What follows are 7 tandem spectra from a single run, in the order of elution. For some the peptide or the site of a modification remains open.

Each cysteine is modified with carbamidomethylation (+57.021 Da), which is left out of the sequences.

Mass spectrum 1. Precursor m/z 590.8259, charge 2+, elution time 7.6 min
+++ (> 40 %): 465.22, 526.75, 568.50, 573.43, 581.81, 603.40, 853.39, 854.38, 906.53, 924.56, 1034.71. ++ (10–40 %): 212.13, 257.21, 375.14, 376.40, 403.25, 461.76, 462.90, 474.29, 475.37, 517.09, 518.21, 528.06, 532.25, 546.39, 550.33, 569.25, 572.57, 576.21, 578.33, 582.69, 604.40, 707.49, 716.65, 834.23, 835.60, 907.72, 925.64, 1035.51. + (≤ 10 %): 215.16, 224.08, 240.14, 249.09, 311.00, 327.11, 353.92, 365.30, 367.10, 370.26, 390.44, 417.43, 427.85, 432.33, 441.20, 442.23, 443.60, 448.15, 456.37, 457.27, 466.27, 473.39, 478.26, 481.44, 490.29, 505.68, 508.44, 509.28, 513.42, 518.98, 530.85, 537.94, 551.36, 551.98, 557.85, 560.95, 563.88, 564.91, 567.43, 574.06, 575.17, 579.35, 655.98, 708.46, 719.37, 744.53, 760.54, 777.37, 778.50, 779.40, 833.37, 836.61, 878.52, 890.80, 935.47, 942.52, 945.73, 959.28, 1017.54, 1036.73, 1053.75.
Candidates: unknown

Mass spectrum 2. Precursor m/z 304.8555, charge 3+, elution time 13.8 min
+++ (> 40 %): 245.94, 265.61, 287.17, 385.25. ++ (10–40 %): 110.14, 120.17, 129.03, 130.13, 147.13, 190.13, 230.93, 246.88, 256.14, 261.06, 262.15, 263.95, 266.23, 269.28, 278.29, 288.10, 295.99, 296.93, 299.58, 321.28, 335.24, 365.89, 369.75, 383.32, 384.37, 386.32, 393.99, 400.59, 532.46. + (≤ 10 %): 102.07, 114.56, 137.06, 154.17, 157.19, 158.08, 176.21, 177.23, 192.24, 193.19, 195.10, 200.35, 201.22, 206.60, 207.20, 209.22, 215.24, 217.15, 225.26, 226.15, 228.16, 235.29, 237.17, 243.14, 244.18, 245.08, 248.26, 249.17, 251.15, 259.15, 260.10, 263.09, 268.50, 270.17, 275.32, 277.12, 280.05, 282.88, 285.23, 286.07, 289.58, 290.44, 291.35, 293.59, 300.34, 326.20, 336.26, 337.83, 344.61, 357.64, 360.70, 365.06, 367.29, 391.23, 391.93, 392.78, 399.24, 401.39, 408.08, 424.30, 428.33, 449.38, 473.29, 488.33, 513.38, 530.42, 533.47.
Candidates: unassigned

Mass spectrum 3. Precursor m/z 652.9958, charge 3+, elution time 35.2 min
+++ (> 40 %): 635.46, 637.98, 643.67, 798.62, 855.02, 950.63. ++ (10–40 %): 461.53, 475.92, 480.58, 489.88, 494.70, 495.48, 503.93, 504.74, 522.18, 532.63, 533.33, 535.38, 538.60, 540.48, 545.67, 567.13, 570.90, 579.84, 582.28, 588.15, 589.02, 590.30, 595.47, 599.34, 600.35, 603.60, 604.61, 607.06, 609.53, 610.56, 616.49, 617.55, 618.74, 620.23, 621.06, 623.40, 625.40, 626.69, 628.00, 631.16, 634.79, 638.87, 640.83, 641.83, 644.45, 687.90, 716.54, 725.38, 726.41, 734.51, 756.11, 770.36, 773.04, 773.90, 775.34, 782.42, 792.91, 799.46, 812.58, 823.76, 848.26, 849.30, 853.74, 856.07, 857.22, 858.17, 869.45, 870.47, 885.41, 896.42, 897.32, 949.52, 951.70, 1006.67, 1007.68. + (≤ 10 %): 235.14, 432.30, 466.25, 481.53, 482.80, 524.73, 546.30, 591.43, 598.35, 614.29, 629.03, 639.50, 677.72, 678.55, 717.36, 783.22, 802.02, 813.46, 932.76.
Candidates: unidentified

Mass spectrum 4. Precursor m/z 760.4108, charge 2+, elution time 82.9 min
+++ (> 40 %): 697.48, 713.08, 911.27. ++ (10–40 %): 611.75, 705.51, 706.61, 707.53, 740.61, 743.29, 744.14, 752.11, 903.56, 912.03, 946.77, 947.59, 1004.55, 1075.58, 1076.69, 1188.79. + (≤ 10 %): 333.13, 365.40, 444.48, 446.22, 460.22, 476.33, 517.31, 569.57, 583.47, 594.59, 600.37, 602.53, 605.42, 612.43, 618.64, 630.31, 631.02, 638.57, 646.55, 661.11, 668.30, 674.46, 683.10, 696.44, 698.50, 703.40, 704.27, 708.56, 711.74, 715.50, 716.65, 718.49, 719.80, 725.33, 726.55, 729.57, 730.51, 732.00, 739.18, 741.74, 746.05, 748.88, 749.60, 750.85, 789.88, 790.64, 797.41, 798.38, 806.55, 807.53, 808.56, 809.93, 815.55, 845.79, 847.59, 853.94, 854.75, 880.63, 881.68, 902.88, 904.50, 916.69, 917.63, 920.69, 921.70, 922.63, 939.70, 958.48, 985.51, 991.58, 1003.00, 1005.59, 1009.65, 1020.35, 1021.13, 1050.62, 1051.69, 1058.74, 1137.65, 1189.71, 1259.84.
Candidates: no reliable match

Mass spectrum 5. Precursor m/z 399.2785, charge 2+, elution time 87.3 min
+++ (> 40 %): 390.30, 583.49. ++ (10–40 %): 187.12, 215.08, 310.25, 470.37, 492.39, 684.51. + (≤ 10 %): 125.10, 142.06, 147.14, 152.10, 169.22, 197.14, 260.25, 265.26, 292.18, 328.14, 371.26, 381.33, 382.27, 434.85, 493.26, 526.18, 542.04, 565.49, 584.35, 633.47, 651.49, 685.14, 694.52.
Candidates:
1. LTLPLLK, probability 75%
2. another sequence or form, probability 25%
Matched peaks: 147.14 [y_1 +K], 260.25 [y_2 +L], 470.37 [y_4 +PL], 583.49 [y_5 +L], 292.18 [y_5(2+)], 684.51 [y_6 +T], 215.08 [b_2 +LT], 328.14 [b_3 +L], 651.49 [b_6 +PLL], 197.14 [b_2-18], 310.25 [b_3-18], 633.47 [b_6-18], 187.12 [a_2], 390.30 [prec-18(2+)], 584.35 [y_5 isotope]

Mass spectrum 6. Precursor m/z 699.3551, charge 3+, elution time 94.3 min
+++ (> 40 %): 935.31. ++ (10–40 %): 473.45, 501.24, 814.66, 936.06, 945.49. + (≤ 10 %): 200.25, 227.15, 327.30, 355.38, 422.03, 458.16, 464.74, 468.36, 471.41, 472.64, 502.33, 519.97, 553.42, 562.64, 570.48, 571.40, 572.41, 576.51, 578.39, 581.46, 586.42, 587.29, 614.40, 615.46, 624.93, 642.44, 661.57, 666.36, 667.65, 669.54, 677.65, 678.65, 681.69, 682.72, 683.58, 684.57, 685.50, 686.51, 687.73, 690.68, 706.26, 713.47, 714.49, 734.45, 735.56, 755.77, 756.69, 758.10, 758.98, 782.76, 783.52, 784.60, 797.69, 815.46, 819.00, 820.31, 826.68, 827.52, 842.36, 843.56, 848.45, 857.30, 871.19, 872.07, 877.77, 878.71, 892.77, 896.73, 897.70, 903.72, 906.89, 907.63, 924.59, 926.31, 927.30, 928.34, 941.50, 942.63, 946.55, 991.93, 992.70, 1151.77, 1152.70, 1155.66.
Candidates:
1. [+42.0106]-M[+15.9949]GGYITMETLNSINIPKR, probability 60%
2. another sequence or form, probability 40%
Matched peaks: 827.52 [y_7], 924.59 [y_8-17], 945.49 [y_17-17(2+) or y_17-18(2+)]

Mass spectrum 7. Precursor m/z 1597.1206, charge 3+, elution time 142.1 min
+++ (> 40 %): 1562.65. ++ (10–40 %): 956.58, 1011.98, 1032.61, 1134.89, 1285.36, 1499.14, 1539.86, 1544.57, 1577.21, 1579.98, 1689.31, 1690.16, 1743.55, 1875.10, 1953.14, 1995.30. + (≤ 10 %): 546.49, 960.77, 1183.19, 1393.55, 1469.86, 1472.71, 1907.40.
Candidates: no peptide assigned

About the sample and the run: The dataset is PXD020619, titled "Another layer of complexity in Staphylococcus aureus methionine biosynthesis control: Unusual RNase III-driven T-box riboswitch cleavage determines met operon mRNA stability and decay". Organism: Staphylococcus aureus subsp. aureus str. Newman. The sample: strain: Newman; material: cells; medium: chemically defined medium without methionine; treatment: methionine addition after methionine deprivation; dose: 10 mM methionine; time: 60 min after methionine addition; method: Orbitrap Elite, label-free. Proteins were subjected to digestion with trypsin. Fragmentation | CID. MS2 resolution: low (0.5 m/z tolerance).